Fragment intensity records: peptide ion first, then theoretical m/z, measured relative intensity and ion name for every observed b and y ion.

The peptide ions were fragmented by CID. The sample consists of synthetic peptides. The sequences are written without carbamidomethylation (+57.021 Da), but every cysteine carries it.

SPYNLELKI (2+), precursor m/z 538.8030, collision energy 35
185.092 9 b2+
260.197 42 y2+
308.207 1 y5++
348.155 14 b3+
365.229 1 y6++
373.281 52 y3+
446.761 48 y7++
462.198 14 b4+
473.256 62 b8++
495.287 76 y8++
502.324 32 y4+
575.282 22 b5+
615.408 32 y5+
704.325 55 b6+
729.451 45 y6+
817.409 100 b7+
892.514 49 y7+
945.504 43 b8+
989.567 1 y8+

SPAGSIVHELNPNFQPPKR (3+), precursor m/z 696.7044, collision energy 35
200.637 1 y3++
249.163 5 y4++
256.129 5 b3+
303.214 1 y2+
313.151 5 b4+
313.193 5 y5++
375.201 4 b8++
386.727 3 y6++
400.183 10 b5+
400.267 10 y3+
439.722 9 b9++
443.748 3 y7++
492.275 100 y8++
496.264 15 b10++
497.319 100 y4+
513.267 7 b6+
549.296 19 y9++
553.285 36 b11++
601.812 5 b12++
612.335 27 b7+
625.378 38 y5+
658.833 22 b13++
670.359 27 y11++
732.367 20 b14++
738.889 40 y12++
749.394 11 b8+
772.446 22 y6+
788.423 51 y13++
844.923 16 b16++
844.965 16 y14++
878.437 12 b9+
886.489 14 y7+
888.481 32 y15++
893.450 6 b17++
916.992 76 y16++
957.497 11 b18++
983.542 46 y8+
991.521 18 b10+
1097.585 9 y9+
1105.564 55 b11+
1202.616 1 b12+
1210.669 1 y10+
1316.659 1 b13+
1339.712 1 y11+
1463.728 1 b14+
1476.771 1 y12+
1575.839 1 y13+
1591.786 2 b15+

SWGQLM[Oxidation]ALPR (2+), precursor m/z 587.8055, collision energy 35
175.119 9 y1+
272.172 100 y2+
274.119 33 b2+
302.168 1 y5++
331.140 4 b3+
385.256 30 y3+
422.739 4 y7++
451.250 9 y8++
456.293 42 y4+
459.199 14 b4+
544.289 23 y9++
572.283 30 b5+
603.328 26 y5+
716.412 27 y6+
719.318 10 b6+
790.355 17 b7+
844.471 9 y7+
901.492 92 y8+
903.439 80 b8+
1000.492 4 b9+
1087.572 1 y9+

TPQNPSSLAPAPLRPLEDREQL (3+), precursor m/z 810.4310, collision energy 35
260.160 1 y2+
273.156 1 y4++
327.166 1 b3+
389.203 1 y3+
395.190 1 y6++
441.209 5 b4+
500.259 1 y8++
538.262 1 b5+
545.304 4 y4+
578.309 1 y9++
625.294 1 b6+
634.852 1 y10++
660.331 4 y5+
683.378 2 y11++
712.326 1 b7+
715.891 2 b14++
718.896 2 y12++
764.418 2 b15++
767.423 20 y13++
802.941 11 y14++
825.410 1 b8+
859.483 12 y15++
885.481 2 b17++
896.447 1 b9+
902.458 1 y7+
902.999 10 y16++
942.994 3 b18++
946.515 10 y17++
993.500 1 b10+
995.042 100 y18++
999.511 2 y8+
1021.045 1 b19++
1052.063 32 y19++
1064.537 1 b11+
1085.566 2 b20++
1116.093 8 y20++
1149.595 1 b21++
1155.612 1 y9+
1161.590 1 b12+
1164.619 1 y21++
1274.674 1 b13+
1365.749 1 y11+
1430.775 1 b14+
1436.786 1 y12+
1533.838 1 y13+
1604.875 1 y14+

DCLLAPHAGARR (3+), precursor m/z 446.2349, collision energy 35
166.114 1 y2++
175.119 1 y1+
230.143 1 y4++
265.662 1 y5++
276.065 27 b2+
331.220 1 y2+
334.191 1 y6++
382.717 16 y7++
389.149 18 b3+
402.257 1 y3+
418.236 41 y8++
439.713 14 b8++
459.279 1 y4+
468.224 1 b9++
474.778 61 y9++
502.233 7 b4+
530.316 1 y5+
531.320 100 y10++
573.270 3 b5+
581.793 1 b11++
611.335 1 y11++
667.375 1 y6+
670.323 1 b6+
764.427 1 y7+
807.382 1 b7+

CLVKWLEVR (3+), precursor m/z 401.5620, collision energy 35
137.597 1 y2++
175.119 7 y1+
202.119 1 y3++
251.146 1 b4++
258.661 4 y4++
274.122 41 b2+
274.187 41 y2+
344.186 8 b5++
351.700 6 y5++
373.190 9 b3+
400.728 1 b6++
403.230 4 y3+
415.748 16 y6++
465.282 100 y7++
501.285 3 b4+
514.784 1 b8++
516.314 18 y4+
521.824 7 y8++
687.365 4 b5+
702.393 15 y5+
800.449 1 b6+
830.488 1 y6+
929.491 1 b7+
929.557 1 y7+
1028.560 1 b8+

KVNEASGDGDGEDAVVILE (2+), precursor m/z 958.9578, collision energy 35
342.214 1 b3+
374.229 7 y3+
471.256 4 b4+
473.297 8 y4+
487.215 1 b10++
542.293 8 b5+
572.365 2 y5+
580.247 1 b12++
629.325 4 b6+
637.760 1 b13++
643.403 1 y6+
673.279 4 b14++
686.347 2 b7+
722.813 23 b15++
758.429 4 y7+
772.347 65 b16++
801.374 9 b8+
828.889 100 b17++
858.395 3 b9+
885.431 83 b18++
887.472 2 y8+
944.494 2 y9+
973.422 5 b10+
1030.444 1 b11+
1059.520 1 y10+
1116.542 5 y11+
1159.486 4 b12+
1231.569 1 y12+
1274.513 3 b13+
1288.590 4 y13+
1345.550 5 b14+
1375.622 3 y14+
1444.619 31 b15+
1446.659 3 y15+
1543.687 37 b16+
1575.702 1 y16+
1656.771 15 b17+
1689.745 1 y17+
1769.855 1 b18+

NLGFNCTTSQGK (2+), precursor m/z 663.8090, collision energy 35
204.134 12 y2+
228.134 56 b2+
285.156 27 b3+
311.164 9 y6++
332.193 7 y3+
391.179 6 y7++
419.225 16 y4+
432.224 25 b4+
448.201 9 y8++
520.273 13 y5+
521.735 13 y9++
546.267 39 b5+
550.245 50 y10++
606.788 33 y11++
621.320 37 y6+
706.298 11 b6+
781.351 34 y7+
807.345 19 b7+
895.394 72 y8+
995.425 5 b9+
1042.462 22 y9+
1099.484 100 y10+
1123.484 29 b10+
1180.505 9 b11+
1212.568 1 y11+

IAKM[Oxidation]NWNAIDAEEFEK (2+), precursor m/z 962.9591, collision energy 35
276.155 1 y2+
313.223 2 b3+
423.224 12 y3+
460.259 8 b4+
473.234 1 b8++
526.251 1 y9++
529.776 1 b9++
552.266 22 y4+
574.302 7 b5+
583.272 1 y10++
587.290 1 b10++
676.312 1 y11++
681.309 12 y5+
687.330 3 b12++
733.333 2 y12++
751.851 3 b13++
752.346 77 y6+
760.381 16 b6+
806.851 5 y13++
825.385 4 b14++
867.373 66 y7+
870.898 100 y14++
874.424 25 b7+
889.906 10 b15++
906.417 31 y15++
945.461 55 b8+
980.457 34 y8+
1051.494 37 y9+
1058.545 26 b9+
1165.537 50 y10+
1173.572 49 b10+
1244.609 9 b11+
1351.616 21 y11+
1373.652 20 b12+
1465.659 29 y12+
1502.694 11 b13+
1612.695 20 y13+
1649.763 7 b14+
1740.790 1 y14+
1778.805 3 b15+

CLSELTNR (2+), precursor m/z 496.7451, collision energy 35
175.119 4 y1+
252.150 1 y4++
274.122 29 b2+
289.162 6 y2+
360.188 2 y6++
361.154 10 b3+
390.210 21 y3+
416.730 1 y7++
490.197 3 b4+
503.294 13 y4+
603.281 5 b5+
632.336 15 y5+
704.328 2 b6+
719.368 100 y6+
818.371 1 b7+
832.452 1 y7+

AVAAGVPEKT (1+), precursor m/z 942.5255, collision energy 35
313.187 1 b4+
370.208 8 b5+
377.203 1 y3+
469.277 11 b6+
474.256 100 y4+
566.330 1 b7+
573.324 4 y5+
630.346 9 y6+
695.372 3 b8+
701.383 13 y7+
772.420 13 y8+
823.467 8 b9+
871.488 1 y9+

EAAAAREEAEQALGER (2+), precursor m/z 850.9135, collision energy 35
272.124 1 b3+
304.162 3 y2+
343.161 2 b4+
361.183 5 y3+
414.198 2 b5+
437.225 1 y8++
450.215 1 b9++
474.267 11 y4+
501.746 1 y9++
514.736 1 b10++
545.304 9 y5+
566.267 2 y10++
570.299 8 b6+
578.765 2 b11++
614.284 3 b12++
644.318 5 y11++
670.826 2 b13++
673.363 33 y6+
679.837 4 y12++
699.336 10 b14++
699.342 10 b7+
715.355 7 y13++
750.874 6 y14++
763.858 2 b15++
786.392 100 y15++
802.405 9 y7+
828.385 43 b8+
873.442 37 y8+
899.422 10 b9+
1002.485 19 y9+
1028.464 38 b10+
1131.528 29 y10+
1156.523 10 b11+
1227.560 14 b12+
1287.629 1 y11+
1340.644 17 b13+
1358.666 1 y12+
1397.666 6 b14+
1429.703 1 y13+
1526.708 27 b15+
1571.777 3 y15+

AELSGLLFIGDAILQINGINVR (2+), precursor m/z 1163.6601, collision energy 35
388.230 28 y3+
401.203 2 b4+
458.225 5 b5+
501.314 5 y4+
558.336 33 y5+
571.309 12 b6+
663.380 10 y12++
672.379 38 y6+
684.393 22 b7+
691.891 8 y13++
748.433 4 y14++
785.463 39 y7+
831.461 37 b8+
878.509 8 y16++
913.521 35 y8+
944.545 41 b9+
963.562 15 y18++
1001.567 14 b10+
1026.605 56 y9+
1063.620 5 y20++
1116.594 8 b11+
1139.690 23 y10+
1187.631 35 b12+
1210.727 21 y11+
1300.715 46 b13+
1325.754 17 y12+
1382.775 100 y13+
1413.799 45 b14+
1495.859 11 y14+
1541.857 50 b15+
1642.927 29 y15+
1654.941 40 b16+
1756.012 2 y16+
1768.984 11 b17+
1869.096 1 y17+
1939.090 15 b19+

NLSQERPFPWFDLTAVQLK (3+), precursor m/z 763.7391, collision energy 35
228.134 7 b2+
244.166 1 y4++
260.197 2 y2+
315.166 3 b3+
330.208 2 y6++
388.255 5 y3+
413.214 1 b7++
443.225 3 b4+
444.263 1 y8++
486.749 6 b8++
487.324 19 y4+
517.798 7 y9++
535.275 7 b9++
558.361 32 y5+
572.267 4 b5+
610.837 5 y10++
628.315 33 b10++
659.364 100 y11++
659.409 100 y6+
701.849 63 b11++
728.369 25 b6+
732.898 9 y12++
772.493 34 y7+
781.424 12 y13++
815.904 38 b13++
825.421 2 b7+
859.475 15 y14++
866.428 29 b14++
887.520 40 y8+
901.947 15 b15++
923.996 28 y15++
951.481 11 b16++
972.490 34 b8+
988.025 48 y16++
1015.510 8 b17++
1034.588 26 y9+
1069.542 1 b9+
1072.052 16 b18++
1220.667 3 y10+
1255.622 3 b10+
1317.720 3 y11+
1517.717 1 b12+
1630.801 1 b13+